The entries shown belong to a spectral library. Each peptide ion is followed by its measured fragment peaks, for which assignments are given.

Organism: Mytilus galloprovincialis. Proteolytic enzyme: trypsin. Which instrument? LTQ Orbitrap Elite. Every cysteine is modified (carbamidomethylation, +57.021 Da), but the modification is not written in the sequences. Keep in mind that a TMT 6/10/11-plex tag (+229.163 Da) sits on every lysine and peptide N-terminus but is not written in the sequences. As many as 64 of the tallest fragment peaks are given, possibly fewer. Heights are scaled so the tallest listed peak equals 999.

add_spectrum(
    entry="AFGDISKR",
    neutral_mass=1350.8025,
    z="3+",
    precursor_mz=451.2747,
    peak_mz=np.array([110.07,112.09,116.07,120.08,173.15,175.12,176.16,188.16,201.12,230.17,248.18,251.25,255.26,259.27,273.21,301.21,304.57,313.24,320.12,330.27,349.30,376.27,448.28,456.28,479.59,484.92,489.36,505.30,515.35,537.23,548.34,551.30,556.02,559.38,574.37,575.37,578.38,585.35,602.38,620.32,727.48,767.12,837.46,843.35,856.44,887.51,894.47,904.53,963.28,1019.52,1021.53,1024.55,1035.55,1037.55,1039.56,1041.58,1043.57,1051.60,1108.64,1132.67,1140.41,1214.57,1227.87,1315.62]),
    I=np.array([59,29,44,219,44,330,39,43,50,463,45,871,928,999,83,121,26,30,51,43,54,105,85,26,27,27,36,106,87,26,84,37,28,71,42,105,70,43,298,927,38,30,61,39,30,81,52,66,36,35,38,53,110,283,182,122,81,73,35,43,49,35,38,35]),
    assignment=["","immonium R-NH3","","immonium F","","y1+","","","","tag ion","","","","","a1+","b1+","","","int. FGD","","","","b2+","","","","","b3+","y2-NH3+","","","","","","","","","","y3-NH3+","b4+","","","","","","y6-NH3+","","y6+","","","","","","","","","","y7+","","","","","",""]
)
Confidence in the match: good, 95%